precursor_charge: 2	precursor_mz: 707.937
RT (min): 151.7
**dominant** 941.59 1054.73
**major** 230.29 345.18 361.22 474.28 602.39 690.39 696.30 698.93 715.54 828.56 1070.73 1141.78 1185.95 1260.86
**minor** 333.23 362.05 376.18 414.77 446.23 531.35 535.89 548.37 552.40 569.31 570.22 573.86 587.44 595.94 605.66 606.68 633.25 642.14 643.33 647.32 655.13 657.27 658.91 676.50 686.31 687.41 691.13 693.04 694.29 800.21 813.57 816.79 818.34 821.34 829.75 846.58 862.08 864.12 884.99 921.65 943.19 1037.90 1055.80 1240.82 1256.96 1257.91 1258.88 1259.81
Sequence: [TMT6plex]-MLGALILEAVR
Reliability: near certain
Modified residues: a TMT 6/10/11-plex tag on the N-terminus
Calculated monoisotopic mass: 1413.8580 Da
Matched intensity: 49%
Bond coverage: 9 of 10
Protein's organism: Paratrimastix pyriformis
Precursor neutral mass: 1413.859 Da
Ions assigned: y9 941.59, y10 1054.73, b6 828.56, b4 602.39, b1 361.22, b5 715.54, b8 1070.73, b9 1141.78, prec-H2O 2+ 698.93, y3 345.18, y4 or b2 474.28, a1 333.23, y7 813.57, b3 531.35, y10 isotope 1055.80, b10 1240.82, y5 587.44, b6 isotope 829.75, b1 isotope 362.05

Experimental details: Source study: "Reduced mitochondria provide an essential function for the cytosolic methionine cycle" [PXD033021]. The sample under study is from Paratrimastix pyriformis. The digestion used trypsin. Setup: Orbitrap Fusion, CID. Expect fragment mass errors of up to 0.5 m/z.